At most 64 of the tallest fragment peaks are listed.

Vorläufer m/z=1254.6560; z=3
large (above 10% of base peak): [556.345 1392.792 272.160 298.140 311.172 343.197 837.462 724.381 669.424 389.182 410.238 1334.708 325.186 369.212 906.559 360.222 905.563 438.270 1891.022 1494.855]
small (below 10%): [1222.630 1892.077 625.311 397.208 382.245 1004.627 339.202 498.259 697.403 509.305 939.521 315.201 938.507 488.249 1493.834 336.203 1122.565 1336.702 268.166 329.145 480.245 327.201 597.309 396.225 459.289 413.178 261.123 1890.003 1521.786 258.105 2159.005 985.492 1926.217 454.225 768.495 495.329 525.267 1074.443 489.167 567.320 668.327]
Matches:
- TVAAIAEQFNDENGLLWPEAVTPYQVHVIPVNVK: highly likely
PTMs: none
Monoisotopic mass: 3760.9465 Da
Error: -0.1 ppm
Intensity explained: 71%
Bonds covered: 11 of 33
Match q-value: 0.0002
Taxon: Priestia megaterium
Precursor neutral mass: 3760.946 Da
Residues the ladder does not order: T1-A3, I5-V21, P23-Q25, N32-K34
Fragment assignments:
556.35 y(5)
1392.79 y(12)
272.16 b(3)
298.14 PEA internal
311.17 PVN internal
343.20 b(4)
669.42 y(6)
389.18 PYQ internal
410.24 PVNV internal
325.19 b(4)-H2O
369.21 AVTP internal
906.56 y(8) isotope
360.22 y(3)
905.56 y(8)
438.27 b(5)-H2O
625.31 PYQVH internal
397.21 PEAV internal
1004.63 y(9)
509.31 b(6)-H2O
315.20 a(4)
488.25 PYQV internal
1493.83 y(13)
336.20 VHV internal
329.15 AEQ internal
327.20 AAIA internal
459.29 y(4)
413.18 WPE internal
261.12 PY internal
258.11 EQ internal
768.50 y(7)

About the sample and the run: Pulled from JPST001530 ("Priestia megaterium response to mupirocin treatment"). Species sampled: Priestia megaterium NBRC 15308 = ATCC 14581. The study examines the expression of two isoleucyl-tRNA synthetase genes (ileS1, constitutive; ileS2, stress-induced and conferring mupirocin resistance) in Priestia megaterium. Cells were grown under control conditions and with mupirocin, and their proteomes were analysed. Experimental condition: strain: NBRC 15308 (ATCC 14581). The protease here was trypsin. Measured on Q Exactive.